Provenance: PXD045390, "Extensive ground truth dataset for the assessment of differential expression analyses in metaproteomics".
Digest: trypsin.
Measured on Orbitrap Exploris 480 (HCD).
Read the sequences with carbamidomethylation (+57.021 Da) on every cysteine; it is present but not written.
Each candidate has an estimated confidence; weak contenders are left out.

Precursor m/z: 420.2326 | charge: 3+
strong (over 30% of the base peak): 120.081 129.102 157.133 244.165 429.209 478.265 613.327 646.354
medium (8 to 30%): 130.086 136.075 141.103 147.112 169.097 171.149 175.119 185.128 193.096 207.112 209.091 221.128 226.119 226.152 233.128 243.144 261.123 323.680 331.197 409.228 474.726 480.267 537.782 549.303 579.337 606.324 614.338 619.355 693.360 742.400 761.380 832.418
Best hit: ALNKADPAFSPK
Posterior probability: 99%
Also possible: -
Modified residues: none
Elemental formula: C57H91N15O17
Calculated mass: 1257.6717 Da
Mass error: +3.4 ppm
Intensity explained: 71%
Bond coverage: 9 of 11
Residues whose order the peaks leave open: A1-L2, N3-K4
Labelled peaks: 120.081 (imm F), 129.102 (y1-H2O), 130.086 (y1-NH3), 141.103 (int. PA-CO), 147.112 (y1), 157.133 (a2), 169.097 (int. PA), 185.128 (b2), 243.144 (int. NK), 244.165 (y2), 323.680 (y6(2+)), 331.197 (y3), 429.209 (int. NKAD), 478.265 (y4), 537.782 (y10(2+)), 549.303 (y5), 613.327 (b6), 646.354 (y6), 693.360 (b7-NH3), 761.380 (y7), 832.418 (y8)